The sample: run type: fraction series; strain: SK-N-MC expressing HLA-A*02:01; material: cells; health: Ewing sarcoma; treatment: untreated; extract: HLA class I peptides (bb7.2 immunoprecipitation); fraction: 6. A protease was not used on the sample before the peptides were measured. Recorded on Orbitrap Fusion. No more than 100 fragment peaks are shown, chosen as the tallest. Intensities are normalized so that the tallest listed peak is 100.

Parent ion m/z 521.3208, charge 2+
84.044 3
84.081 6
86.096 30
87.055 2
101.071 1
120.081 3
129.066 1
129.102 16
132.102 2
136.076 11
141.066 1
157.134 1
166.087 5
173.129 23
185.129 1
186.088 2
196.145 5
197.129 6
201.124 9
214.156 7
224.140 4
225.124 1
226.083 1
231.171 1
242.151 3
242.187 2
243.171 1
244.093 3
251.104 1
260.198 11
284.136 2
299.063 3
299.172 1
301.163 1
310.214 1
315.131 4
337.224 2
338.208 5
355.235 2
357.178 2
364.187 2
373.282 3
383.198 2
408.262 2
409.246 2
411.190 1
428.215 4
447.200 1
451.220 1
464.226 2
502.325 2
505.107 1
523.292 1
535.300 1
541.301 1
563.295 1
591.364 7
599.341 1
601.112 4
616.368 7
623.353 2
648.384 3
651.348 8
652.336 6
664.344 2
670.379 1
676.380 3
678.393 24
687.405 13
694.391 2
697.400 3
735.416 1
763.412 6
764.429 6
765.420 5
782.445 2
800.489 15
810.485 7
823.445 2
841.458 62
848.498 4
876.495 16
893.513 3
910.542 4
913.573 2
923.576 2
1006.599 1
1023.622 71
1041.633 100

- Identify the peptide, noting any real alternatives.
  QLLANEIKL (confident, 99%)

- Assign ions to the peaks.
  84.04 [immonium E-H2O], 84.08 [immonium K-NH3], 86.10 [immonium L/I], 87.06 [immonium N], 101.07 [a1], 132.10 [y1], 214.16 [a2], 224.14 [b2-H2O], 225.12 [b2-NH3], 242.15 [b2], 242.19 [y2-H2O], 243.17 [y2-NH3], 260.20 [y2], 299.17 [LAN internal], 315.13 [ANE internal], 337.22 [b3-H2O], 338.21 [b3-NH3], 355.24 [b3], 357.18 [NEI internal], 373.28 [y3], 408.26 [b4-H2O], 409.25 [b4-NH3], 428.22 [LANE internal], 502.33 [y4], 523.29 [b5-NH3], 599.34 [y5-NH3], 616.37 [y5], 651.35 [b6-H2O], 652.34 [b6-NH3], 670.38 [y6-NH3], 687.41 [y6], 764.43 [b7-H2O], 765.42 [b7-NH3], 782.45 [b7], 800.49 [y7], 893.51 [b8-NH3], 910.54 [b8], 913.57 [y8], 1041.63 [prec]
Likely also present: SLYSGRVIF/2 at m/z 521.29, with 166.09 [y1], 201.12 [b2], 364.19 [b3], 451.22 [b4], 591.36 [y5], 664.34 [b6], 678.39 [y6], 763.41 [b7], 841.46 [y7], 876.50 [b8]